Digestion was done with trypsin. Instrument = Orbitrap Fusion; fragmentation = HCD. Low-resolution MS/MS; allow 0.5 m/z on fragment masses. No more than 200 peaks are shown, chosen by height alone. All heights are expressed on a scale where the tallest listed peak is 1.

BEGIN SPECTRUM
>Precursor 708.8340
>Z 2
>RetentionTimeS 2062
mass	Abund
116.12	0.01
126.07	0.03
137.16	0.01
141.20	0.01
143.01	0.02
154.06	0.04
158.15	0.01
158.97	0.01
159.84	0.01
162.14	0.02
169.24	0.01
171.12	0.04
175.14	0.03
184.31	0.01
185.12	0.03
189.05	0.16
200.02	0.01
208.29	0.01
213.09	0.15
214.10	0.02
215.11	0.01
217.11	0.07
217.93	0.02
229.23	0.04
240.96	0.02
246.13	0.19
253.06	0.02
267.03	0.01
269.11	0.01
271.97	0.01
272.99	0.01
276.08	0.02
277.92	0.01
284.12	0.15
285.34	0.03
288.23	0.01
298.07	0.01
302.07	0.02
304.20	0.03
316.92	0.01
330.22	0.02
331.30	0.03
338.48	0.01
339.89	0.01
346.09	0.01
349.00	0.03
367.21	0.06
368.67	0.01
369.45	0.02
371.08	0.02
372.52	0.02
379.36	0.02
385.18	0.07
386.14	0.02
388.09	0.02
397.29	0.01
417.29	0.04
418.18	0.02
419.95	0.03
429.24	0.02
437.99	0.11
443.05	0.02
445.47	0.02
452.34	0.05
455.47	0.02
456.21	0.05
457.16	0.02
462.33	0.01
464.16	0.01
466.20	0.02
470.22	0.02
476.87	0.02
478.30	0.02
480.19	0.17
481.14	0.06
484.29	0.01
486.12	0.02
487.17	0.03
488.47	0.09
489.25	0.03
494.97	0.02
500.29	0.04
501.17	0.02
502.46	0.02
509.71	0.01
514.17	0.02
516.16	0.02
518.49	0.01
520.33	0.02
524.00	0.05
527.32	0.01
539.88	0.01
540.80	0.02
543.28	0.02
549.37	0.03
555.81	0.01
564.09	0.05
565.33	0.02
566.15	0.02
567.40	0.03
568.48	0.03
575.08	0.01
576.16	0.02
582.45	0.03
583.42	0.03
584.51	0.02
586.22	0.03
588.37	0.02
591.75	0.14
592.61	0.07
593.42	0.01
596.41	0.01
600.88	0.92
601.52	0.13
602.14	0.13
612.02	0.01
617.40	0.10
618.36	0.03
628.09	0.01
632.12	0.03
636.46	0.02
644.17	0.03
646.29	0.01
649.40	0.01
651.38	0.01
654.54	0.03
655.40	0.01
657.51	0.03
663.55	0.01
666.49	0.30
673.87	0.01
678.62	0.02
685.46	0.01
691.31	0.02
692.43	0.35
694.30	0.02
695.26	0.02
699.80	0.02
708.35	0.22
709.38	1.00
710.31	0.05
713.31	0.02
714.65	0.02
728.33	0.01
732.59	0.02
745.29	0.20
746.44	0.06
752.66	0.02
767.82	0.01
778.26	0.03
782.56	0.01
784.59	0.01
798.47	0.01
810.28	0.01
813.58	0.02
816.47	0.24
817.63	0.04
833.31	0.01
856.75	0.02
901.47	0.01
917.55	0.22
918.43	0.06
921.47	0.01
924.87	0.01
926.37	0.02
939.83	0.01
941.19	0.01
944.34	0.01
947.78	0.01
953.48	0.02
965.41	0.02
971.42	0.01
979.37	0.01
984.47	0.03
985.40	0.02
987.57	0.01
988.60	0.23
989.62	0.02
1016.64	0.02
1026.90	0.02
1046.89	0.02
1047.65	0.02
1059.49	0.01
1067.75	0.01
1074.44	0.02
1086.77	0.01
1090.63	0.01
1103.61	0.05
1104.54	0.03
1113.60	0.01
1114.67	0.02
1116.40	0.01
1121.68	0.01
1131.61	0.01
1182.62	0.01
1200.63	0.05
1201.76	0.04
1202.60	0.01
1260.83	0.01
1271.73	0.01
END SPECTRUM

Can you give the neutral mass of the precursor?
The calculation (m/z − 1.00728) × 2 returns 1415.653 Da.

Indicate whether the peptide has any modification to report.
No.

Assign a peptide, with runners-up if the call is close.
SEPDATAQEAIER
Posterior probability: 0.99

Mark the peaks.
175.14 y(1)+ +R
304.20 y(2)+ +E
417.29 y(3)+ +I
488.47 y(4)+ +A
617.40 y(5)+ +E
745.29 y(6)+ +Q
816.47 y(7)+ +A
917.55 y(8)+ +T
988.60 y(9)+ +A
1103.61 y(10)+ +D
1200.63 y(11)+ +P
600.88 y(11)++
217.11 b(2)+ +SE
500.29 b(5)+ +PDA
189.05 a(2)+
418.18 y(3)+ isotope
501.17 b(5)+ isotope
618.36 y(5)+ isotope
746.44 y(6)+ isotope
817.63 y(7)+ isotope
918.43 y(8)+ isotope
989.62 y(9)+ isotope
1104.54 y(10)+ isotope
1201.76 y(11)+ isotope

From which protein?
SclB protein (KEC54_04875, A0AAX3WHU6), residues 90 to 102; the same sequence is also encoded elsewhere (other genes: 2).

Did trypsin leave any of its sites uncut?
The peptide contains none.